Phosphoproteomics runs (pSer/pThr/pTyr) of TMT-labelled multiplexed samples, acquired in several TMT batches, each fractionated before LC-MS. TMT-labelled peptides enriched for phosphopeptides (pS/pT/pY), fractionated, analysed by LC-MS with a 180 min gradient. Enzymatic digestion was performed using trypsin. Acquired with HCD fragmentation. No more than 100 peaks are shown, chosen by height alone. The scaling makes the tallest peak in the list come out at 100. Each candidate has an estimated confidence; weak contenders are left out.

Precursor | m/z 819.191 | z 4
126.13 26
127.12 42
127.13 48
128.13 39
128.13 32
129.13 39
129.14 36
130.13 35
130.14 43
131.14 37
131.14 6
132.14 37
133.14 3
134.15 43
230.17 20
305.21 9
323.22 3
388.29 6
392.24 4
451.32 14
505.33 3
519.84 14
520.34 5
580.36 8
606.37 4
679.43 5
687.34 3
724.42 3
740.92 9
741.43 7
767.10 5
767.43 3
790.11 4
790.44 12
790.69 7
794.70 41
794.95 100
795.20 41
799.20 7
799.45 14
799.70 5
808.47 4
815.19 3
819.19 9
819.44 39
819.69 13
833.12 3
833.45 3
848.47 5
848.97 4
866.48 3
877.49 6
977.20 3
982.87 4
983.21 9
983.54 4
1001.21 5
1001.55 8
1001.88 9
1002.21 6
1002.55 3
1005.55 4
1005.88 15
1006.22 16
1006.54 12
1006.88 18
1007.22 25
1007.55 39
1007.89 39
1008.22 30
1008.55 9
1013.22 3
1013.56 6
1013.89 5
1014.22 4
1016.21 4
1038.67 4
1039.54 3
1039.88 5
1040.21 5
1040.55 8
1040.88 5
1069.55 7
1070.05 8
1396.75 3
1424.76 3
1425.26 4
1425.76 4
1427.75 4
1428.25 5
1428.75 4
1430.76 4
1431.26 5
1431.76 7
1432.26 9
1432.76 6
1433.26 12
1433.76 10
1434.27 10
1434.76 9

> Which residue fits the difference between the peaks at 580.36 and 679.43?
The match is valine (V): gap 99.07, residue mass 99.07.

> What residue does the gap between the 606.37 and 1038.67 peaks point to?
The residue mass of lysine (K) with a TMTpro tag is 432.30, which matches the gap of 432.30.

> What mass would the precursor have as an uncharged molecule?
3272.735 Da, where the mass equals 4 times (m/z − 1.00728).

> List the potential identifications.
[+304.2071]-SLTK[+304.2071]PETDK[+304.2071]EQES[+79.9663]EVEK[+304.2071]
How sure: 0.98

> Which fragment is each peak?
794.95,precursor-H3PO4 4+ 13C
127.13,reporter ion
134.15,reporter ion
130.14,reporter ion
127.12,reporter ion
794.70,precursor-H3PO4 4+
795.20,precursor-H3PO4 4+ 13C2
128.13,reporter ion
819.44,internal K[+304.2071]EQE
129.13,reporter ion
131.14,reporter ion
132.14,reporter ion
129.14,reporter ion
130.13,reporter ion
128.13,reporter ion
126.13,reporter ion
519.84,b4 2+
451.32,y1
819.19,precursor 4+
305.21,whole tag
740.92,b8 2+
580.36,y2
1070.05,y13-H3PO4 2+ 13C
1069.55,y13-H3PO4 2+
741.43,b8 2+ 13C
131.14,reporter ion
877.49,y5-H3PO4
679.43,y3
520.34,b4 2+ 13C
848.47,y9-H3PO4 2+
767.10,b12 3+
848.97,y9-H3PO4 2+ 13C
1038.67,b4
606.37,b3
808.47,y4
392.24,b1
767.43,b12 3+ 13C
133.14,reporter ion
505.33,b2

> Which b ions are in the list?
b1, b2, b3, b4, b8 and b12.

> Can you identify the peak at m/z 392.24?
At m/z 392.24: b1, corresponding to the first residue (S), charge 1+.

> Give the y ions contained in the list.
y1, y2, y3 and y4.